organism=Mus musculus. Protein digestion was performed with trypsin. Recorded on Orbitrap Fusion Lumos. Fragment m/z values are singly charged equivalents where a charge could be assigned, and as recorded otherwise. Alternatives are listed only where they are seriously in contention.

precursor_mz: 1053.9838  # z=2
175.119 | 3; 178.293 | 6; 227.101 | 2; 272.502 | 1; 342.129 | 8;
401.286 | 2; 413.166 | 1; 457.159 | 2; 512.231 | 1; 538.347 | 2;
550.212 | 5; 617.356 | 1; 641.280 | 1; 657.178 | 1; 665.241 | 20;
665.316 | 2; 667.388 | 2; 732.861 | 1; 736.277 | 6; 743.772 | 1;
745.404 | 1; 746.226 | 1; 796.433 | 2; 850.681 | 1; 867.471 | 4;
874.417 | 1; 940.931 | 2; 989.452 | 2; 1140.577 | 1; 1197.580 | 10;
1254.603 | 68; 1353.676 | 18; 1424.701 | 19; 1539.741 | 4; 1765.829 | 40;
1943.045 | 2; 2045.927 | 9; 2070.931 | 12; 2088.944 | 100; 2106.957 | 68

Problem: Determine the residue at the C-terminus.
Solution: Arginine [R].

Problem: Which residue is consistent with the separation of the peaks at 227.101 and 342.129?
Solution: They sit 115.028 apart, and that matches aspartate (D) (residue mass 115.027).

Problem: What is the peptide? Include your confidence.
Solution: EPDPEDAVGGSGEAEEHLIR
Confidence: very strong, 99%

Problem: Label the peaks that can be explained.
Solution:
1254.603 → y12
2106.957 → precursor
1765.829 → y17
665.241 → b6-H2O
1424.701 → y14
1353.676 → y13
1197.580 → y11
342.129 → b3
736.277 → b7-H2O
550.212 → b5-H2O
867.471 → y7
1539.741 → y15
175.119 → y1
667.388 → y5
989.452 → y19++
227.101 → b2
457.159 → internal-DPED
538.347 → y4
401.286 → y3
940.931 → y18++
796.433 → y6
1140.577 → y10
874.417 → y17-H2O++
512.231 → internal-PEDAV
413.166 → internal-PEDA

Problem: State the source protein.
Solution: Lymphocyte-specific protein 1 (Lsp1, P19973), residues 142 to 161.

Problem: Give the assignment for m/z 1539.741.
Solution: For m/z 1539.741, the assignment is y15: the last 15 residues (DAVGGSGEAEEHLIR), charge 1+.

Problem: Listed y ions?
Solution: y1, y3, y4, y5, y6, y7, y10, y11, y12, y13, y14, y15, y17, y18 and y19.